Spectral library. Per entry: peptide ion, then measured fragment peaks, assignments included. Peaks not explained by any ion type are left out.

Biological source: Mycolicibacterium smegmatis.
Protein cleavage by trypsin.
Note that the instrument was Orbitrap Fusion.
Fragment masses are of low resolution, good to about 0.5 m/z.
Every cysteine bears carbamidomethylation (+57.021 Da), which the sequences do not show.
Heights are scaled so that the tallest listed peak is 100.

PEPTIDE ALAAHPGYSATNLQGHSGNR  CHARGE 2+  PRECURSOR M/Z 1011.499
136.1	12 Imm-Y
175.2	11 y1
185.1	17 b2
256.2	32 b3
272.1	5 y2-NH3
299.2	8 a4
327.2	19 b4
433.2	12 y4
436.3	100 a5
464.3	85 b5
465.1	5 b5 M+1
570.3	6 y5
618.4	8 b7
627.3	14 y6
755.5	9 y7
780.1	46 y15^2
848.5	25 y16^2
919.7	9 y18^2
964.5	7 y9-H2O
965.4	7 y9-NH3
982.4	7 y9
1083.6	8 y10
1154.8	9 y11 or b12
1241.7	12 y12
1242.7	7 y12 M+1
1558.8	11 y15
1559.6	5 y15 M+1
Probability correct: 99%

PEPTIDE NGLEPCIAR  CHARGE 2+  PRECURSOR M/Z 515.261
144.0	10 a2
157.1	5 y1-H2O
172.1	27 b2
175.2	13 y1
229.2	3 y2-NH3
246.2	10 y2
268.1	9 b3-NH3
285.1	26 b3
308.7	23 y5^2
359.2	5 y3
414.2	5 b4
519.3	7 y4
599.3	9 y5-NH3
616.3	100 y5
617.4	21 y5 M+1
727.4	13 y6-H2O
745.4	34 y6
746.3	7 y6 M+1
858.5	7 y7
915.5	4 y8
Probability correct: 99%

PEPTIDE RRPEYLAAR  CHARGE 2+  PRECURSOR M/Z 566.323
157.1	19 y1-H2O
175.2	52 y1
229.2	8 y2-NH3
246.2	4 y2
270.2	8 b4^2
296.3	12 b2-NH3
313.2	17 b2
444.0	8 b7^2
488.4	100 y8^2
593.4	15 y5
819.5	71 y7
820.5	22 y7 M+1
975.5	17 y8
Probability correct: 99%

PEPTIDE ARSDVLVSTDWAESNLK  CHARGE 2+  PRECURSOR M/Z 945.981
129.2	41 y1-H2O
147.1	56 y1
159.1	57 Imm-W
228.2	34 b2
242.2	42 y2-H2O
260.2	40 y2
357.1	20 y3-NH3
374.2	24 y3
430.3	63 b4
461.3	54 y4
642.4	52 b6
741.5	86 b7
742.4	32 b7 M+1
828.3	30 b8
1044.5	100 b10
1045.6	66 b10 M+1
1301.6	22 b12
Probability correct: 99%